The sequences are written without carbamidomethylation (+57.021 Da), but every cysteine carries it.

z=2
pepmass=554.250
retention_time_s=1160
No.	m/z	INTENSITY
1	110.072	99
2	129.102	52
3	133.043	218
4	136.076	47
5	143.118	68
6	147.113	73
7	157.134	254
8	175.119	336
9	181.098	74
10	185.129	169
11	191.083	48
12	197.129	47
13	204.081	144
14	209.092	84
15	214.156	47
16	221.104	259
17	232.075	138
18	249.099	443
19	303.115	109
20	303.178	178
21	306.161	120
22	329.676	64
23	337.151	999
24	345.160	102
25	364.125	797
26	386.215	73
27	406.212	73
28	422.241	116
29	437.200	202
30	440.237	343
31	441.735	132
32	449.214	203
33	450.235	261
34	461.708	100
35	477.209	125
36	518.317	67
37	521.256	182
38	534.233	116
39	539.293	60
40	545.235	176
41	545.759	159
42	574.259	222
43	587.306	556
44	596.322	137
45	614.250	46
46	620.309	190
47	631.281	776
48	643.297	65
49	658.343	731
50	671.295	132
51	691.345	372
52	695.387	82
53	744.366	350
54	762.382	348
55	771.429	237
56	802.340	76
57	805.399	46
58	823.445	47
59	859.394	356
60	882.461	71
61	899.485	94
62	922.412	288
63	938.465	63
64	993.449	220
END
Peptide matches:
1. (pyro)-QHDLGHMMR - 0.90
Mods: cyclisation to pyroglutamate on the N-terminus
Chemical formula: C45H70N16O13S2
Calculated mass: 1106.4750 Da
Share of listed intensity explained: 39%
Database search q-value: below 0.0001
Protein's organism: Mus musculus
Neutral mass: 1106.485 Da
Residues whose order the peaks leave open: Q1-H2
Fragment assignments:
110.072 → imm H
175.119 → y1
221.104 → a2
232.075 → b2-17
249.099 → b2
306.161 → y2
364.125 → b3
437.200 → y3
449.214 → a4
477.209 → b4
534.233 → b5
545.235 → precursor-18(2+)
574.259 → y4
614.250 → y5-17
631.281 → y5
643.297 → a6
671.295 → b6
744.366 → y6
802.340 → b7
859.394 → y7
Looks chimeric with: IACAAVDCVK (2+, m/z 553.77): y1 147.113, b2 185.129, b3 345.160, y3 406.212, y5 620.309, y6 691.345, y7 762.382, y8 922.412, y9 993.449

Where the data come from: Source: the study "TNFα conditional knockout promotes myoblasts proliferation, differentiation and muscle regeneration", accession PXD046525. Taxon: Mus musculus. The study asks how loss of TNFα in muscle affects myoblast differentiation and which proteins in the TNFα pathway change. Primary myoblasts from floxed control and TNFα conditional knockout mice were differentiated for 2 days, and their nuclear and cytoplasmic proteins were profiled separately. Recorded for this sample: material: primary myoblasts; genotype: floxed control (Tnf flox); time: 2 days differentiation; extract: nuclear protein fraction. The digestion used trypsin. Fragment spectra were generated by HCD and measured on Orbitrap Exploris 480.